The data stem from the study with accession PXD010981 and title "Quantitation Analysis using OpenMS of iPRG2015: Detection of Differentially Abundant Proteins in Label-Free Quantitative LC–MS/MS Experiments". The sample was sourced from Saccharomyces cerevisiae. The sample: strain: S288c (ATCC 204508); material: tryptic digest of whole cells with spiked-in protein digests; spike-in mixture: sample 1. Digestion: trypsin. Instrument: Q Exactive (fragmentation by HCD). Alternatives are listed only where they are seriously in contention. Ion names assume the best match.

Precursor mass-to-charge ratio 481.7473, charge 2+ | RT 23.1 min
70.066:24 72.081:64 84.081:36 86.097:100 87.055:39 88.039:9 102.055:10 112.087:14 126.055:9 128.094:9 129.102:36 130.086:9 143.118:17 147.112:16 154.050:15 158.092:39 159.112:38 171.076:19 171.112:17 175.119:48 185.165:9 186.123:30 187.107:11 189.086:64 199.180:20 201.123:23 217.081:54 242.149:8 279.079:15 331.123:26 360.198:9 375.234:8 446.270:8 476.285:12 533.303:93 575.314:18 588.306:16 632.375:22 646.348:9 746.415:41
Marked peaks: 175.12 y1 +R; 375.23 y3 +VT; 476.29 y4 +T; 533.30 y5 +G; 632.38 y6 +V; 746.42 y7 +N; 217.08 b2 +SE; 331.12 b3 +N; 158.09 y1-NH3; 189.09 a2; 201.12 TV internal; 72.08 V immonium; 87.06 N immonium; 102.06 E immonium; 112.09 R-NH3 immonium
Proposed peptide: SENVGTVTR
Assignment confidence: very high, 99%
Also possible: -
Mods: none
Elemental formula: C38H67N13O16
Calculated monoisotopic mass: 961.4829 Da
Share of listed intensity explained: 53%
Bonds covered: 6 of 8
Measured neutral mass: 961.480 Da
Residues the ladder does not order: S1-E2, V7-T8